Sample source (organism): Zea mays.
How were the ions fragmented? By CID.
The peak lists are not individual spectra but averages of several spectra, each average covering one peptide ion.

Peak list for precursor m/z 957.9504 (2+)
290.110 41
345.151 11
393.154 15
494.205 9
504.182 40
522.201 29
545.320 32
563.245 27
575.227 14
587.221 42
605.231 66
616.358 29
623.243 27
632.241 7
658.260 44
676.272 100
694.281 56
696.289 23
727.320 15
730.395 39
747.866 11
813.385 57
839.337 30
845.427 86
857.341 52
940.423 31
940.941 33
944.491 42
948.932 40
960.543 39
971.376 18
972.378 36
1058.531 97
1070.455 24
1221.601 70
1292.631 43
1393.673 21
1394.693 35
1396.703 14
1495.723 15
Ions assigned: 676.272 is b7-H2O | 1058.531 is y10 | 845.427 is y8 | 1221.601 is y11 | 605.231 is b6-H2O | 813.385 is y15²⁺ | 694.281 is b7 | 857.341 is b8 | 1292.631 is y12 | 944.491 is y9 | 290.110 is b3 | 948.932 is p-H2O²⁺ | 504.182 is b5-H2O | 730.395 is y7 | 1394.693 is y13 iso1 | 545.320 is y5 | 839.337 is b8-H2O | 522.201 is b5 | 616.358 is y6 | 623.243 is b6 | 1070.455 is b10 | 1393.673 is y13 | 971.376 is b9 | 747.866 is y14²⁺ | 494.205 is a5
Assignment: SAMMTTAYNVDNAGDIIK
Probability correct: 0.99
Share of listed intensity explained: 75%